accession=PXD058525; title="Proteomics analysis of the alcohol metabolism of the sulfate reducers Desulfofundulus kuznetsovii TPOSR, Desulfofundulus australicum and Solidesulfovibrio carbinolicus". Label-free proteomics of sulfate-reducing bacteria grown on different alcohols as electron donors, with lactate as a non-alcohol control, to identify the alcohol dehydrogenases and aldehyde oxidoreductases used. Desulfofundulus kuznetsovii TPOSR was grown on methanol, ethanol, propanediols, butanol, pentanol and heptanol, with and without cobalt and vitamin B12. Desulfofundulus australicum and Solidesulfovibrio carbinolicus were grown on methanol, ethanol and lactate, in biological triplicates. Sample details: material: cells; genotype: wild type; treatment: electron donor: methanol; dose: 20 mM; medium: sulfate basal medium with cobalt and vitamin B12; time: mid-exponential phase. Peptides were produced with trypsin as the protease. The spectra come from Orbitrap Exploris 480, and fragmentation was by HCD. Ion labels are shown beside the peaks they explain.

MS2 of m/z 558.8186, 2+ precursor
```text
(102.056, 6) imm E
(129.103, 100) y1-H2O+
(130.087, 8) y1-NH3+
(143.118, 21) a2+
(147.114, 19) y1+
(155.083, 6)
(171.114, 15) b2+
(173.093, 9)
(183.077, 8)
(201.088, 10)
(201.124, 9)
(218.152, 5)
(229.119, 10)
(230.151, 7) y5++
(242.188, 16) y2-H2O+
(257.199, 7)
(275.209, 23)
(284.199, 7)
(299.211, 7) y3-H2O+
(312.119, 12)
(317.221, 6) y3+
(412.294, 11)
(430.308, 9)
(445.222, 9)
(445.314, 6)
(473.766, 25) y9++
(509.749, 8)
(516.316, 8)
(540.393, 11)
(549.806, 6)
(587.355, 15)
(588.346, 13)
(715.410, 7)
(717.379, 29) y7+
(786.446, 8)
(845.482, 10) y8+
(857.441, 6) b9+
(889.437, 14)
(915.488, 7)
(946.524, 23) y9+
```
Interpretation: AVTKEEAAGIK
Reliability: almost certain, 99%
Modifications: none; Chemical formula: C48H85N13O17; Theoretical neutral mass: 1115.6186 Da; Precursor error: +3.6 ppm; Share of listed intensity explained: 55%; Backbone bonds with an ion: 7 of 10; Measured neutral mass: 1115.623 Da; Specificity: one end was not made by the enzyme; Residues the ladder does not order: A1-V2